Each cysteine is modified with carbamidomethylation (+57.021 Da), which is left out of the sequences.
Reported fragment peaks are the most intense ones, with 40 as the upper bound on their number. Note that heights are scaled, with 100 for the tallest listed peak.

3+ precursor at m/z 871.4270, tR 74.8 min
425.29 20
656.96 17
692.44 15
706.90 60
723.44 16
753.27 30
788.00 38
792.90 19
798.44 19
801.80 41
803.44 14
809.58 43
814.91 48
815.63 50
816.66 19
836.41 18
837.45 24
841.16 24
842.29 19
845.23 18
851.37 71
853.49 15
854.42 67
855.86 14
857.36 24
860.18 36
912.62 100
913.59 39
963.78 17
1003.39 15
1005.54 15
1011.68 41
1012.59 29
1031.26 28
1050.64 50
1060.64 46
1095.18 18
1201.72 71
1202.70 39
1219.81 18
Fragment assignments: 425.29: y3+ | 656.96: b11++ | 723.44: b6+ | 798.44: y6+ | 801.80: b13++ | 814.91: y19+++ | 837.45: b7+ | 851.37: b14++ | 912.62: y7+ | 913.59: y7+ isotope | 963.78: b16-H2O++ | 1003.39: y16++ | 1011.68: y8+ | 1012.59: y8+ isotope | 1201.72: y9+ | 1202.70: y9+ isotope | 1219.81: b20++
Sequence: GIWHNDNKSFLVW[Trp->Kynurenin]VNEEDHLR (0.90)
Modified residues: oxidation to kynurenine on W13 | Molecular formula: C117H170N34O35 | Error: +0.9 ppm | Matched intensity: 48% | Bond coverage: 11 of 20 | Order not fixed by the main ion series: G1-I2, W3-N5, K8-L11, E16-D18, H19-L20

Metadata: The sample comes from Mus musculus. Recorded for this sample: strain: C57BL/6J; material: soleus muscle; treatment: hypergravity. Peptides were produced with trypsin as the protease. Spectra were acquired on LTQ Orbitrap Elite. MS2 resolution: low (0.5 m/z tolerance).